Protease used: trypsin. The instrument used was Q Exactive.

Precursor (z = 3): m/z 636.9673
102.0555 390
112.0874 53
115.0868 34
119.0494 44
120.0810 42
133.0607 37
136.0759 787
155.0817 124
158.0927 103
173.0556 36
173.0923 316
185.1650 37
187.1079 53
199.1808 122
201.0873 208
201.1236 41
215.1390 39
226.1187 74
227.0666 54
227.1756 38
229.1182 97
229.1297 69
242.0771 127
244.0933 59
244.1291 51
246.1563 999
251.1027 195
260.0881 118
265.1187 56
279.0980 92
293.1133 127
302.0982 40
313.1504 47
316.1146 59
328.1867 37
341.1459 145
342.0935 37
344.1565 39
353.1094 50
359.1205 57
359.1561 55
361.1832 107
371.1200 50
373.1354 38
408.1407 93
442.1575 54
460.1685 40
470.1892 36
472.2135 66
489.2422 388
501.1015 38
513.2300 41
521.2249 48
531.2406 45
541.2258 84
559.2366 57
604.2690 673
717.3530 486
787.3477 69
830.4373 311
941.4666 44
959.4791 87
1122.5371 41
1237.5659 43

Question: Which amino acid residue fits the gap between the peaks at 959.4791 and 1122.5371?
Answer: That is a gap of 163.0580, so it matches tyrosine (Y) (residue mass 163.0633).

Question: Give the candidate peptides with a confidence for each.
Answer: AEDGSVIDYELIDQDAR (prob. 99%)

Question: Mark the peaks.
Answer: imm(E) (102.0555); imm(R-NH3) (112.0874); imm(Y) (136.0759); y1-NH3+ (158.0927); internal DG (173.0556); a2+ (173.0923); internal SV (187.1079); internal LI-CO (199.1808); b2+ (201.0873); internal ID-CO (201.1236); internal GSV-H2O (226.1187); internal LI (227.1756); internal ID (229.1182); y2-NH3+ (229.1297); internal DGS-H2O (242.0771); internal DQ (244.0933); internal GSV (244.1291); y2+ (246.1563); internal DY-CO (251.1027); internal DGS (260.0881); internal YE-CO (265.1187); internal DY (279.0980); internal YE (293.1133); internal EDG (302.0982); b3+ (316.1146); internal VID (328.1867); y3-NH3+ (344.1565); internal DQD (359.1205); internal DGSV (359.1561); y3+ (361.1832); b4+ (373.1354); internal DYE (408.1407); b5-H2O+ (442.1575); b5+ (460.1685); y4-NH3+ (472.2135); y4+ (489.2422); internal IDYE (521.2249); a6+ (531.2406); b6-H2O+ (541.2258); b6+ (559.2366); y5+ (604.2690); y6+ (717.3530); b8+ (787.3477); y7+ (830.4373); y8-H2O+ (941.4666); y8+ (959.4791); y9+ (1122.5371); y10+ (1237.5659)